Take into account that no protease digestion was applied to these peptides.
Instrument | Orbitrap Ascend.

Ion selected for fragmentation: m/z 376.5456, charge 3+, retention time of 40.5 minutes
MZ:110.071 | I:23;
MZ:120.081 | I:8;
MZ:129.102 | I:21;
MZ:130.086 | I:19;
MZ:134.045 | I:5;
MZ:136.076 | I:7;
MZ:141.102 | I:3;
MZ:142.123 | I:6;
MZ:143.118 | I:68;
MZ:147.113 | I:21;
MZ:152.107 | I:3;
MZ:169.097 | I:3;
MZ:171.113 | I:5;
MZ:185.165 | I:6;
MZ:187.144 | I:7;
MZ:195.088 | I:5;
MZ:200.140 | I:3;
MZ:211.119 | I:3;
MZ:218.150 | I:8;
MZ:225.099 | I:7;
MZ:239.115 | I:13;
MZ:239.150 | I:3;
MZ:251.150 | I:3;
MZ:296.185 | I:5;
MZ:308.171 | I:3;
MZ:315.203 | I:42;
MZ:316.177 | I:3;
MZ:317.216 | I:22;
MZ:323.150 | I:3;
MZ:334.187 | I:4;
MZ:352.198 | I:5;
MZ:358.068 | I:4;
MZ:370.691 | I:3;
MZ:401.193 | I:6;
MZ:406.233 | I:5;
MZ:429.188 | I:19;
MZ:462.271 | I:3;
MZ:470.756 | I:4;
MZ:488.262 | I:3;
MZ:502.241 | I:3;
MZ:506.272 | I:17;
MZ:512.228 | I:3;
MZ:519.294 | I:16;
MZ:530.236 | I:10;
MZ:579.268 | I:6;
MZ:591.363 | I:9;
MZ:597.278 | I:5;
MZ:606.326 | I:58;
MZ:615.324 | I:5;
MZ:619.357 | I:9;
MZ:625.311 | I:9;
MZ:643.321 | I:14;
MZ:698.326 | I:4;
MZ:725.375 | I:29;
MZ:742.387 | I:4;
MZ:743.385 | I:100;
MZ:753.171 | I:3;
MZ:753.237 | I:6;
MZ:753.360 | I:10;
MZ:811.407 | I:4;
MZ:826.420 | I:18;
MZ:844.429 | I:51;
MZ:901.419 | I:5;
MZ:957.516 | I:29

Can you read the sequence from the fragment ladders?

Neutral precursor mass: 1126.615 Da, from m/z 376.5456 at charge 3+.

From a start of water plus a proton (19.018), the y ions read from the C-terminal end:
y1 147.113: +128.095 = K
y2 218.150: +71.037 = A
y3 315.203: +97.053 = P
y4 462.271: +147.068 = F
y5 519.294: +57.023 = G
y6 606.326: +87.032 = S
y7 743.385: +137.059 = H
y8 844.429: +101.044 = T
y9 957.516: +113.087 = L/I
From the end of the y ladder to the whole peptide (MH+): 170.11 = a mass that would fit A + V, or G + L/I

Result: {170.11}LTHSGFPAK, incomplete where a mass is shown. L is written for L/I.

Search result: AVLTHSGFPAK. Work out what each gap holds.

- AV: calculated 170.106, observed 170.11
Calculated mass 1126.613 Da; observed 1126.615 Da.

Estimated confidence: 99%
Interpreted peaks: y7 743.39 | a2 143.12 | y6 606.33 | y8 844.43 | y3 315.20 | y9 957.52 | y7-H2O 725.38 | H immonium 110.07 | y1-H2O 129.10 | y1 147.11 | y1-NH3 130.09 | internal-HSGF 429.19 | y8-H2O 826.42 | y5 519.29 | internal-TH 239.12 | F immonium 120.08 | y2 218.15 | internal-HS 225.10 | internal-LTH 352.20 | b2 171.11 | internal-LTH-H2O 334.19 | internal-PA-CO 141.10 | y4 462.27 | y2-H2O 200.14 | internal-PA 169.10 | internal-TH-CO 211.12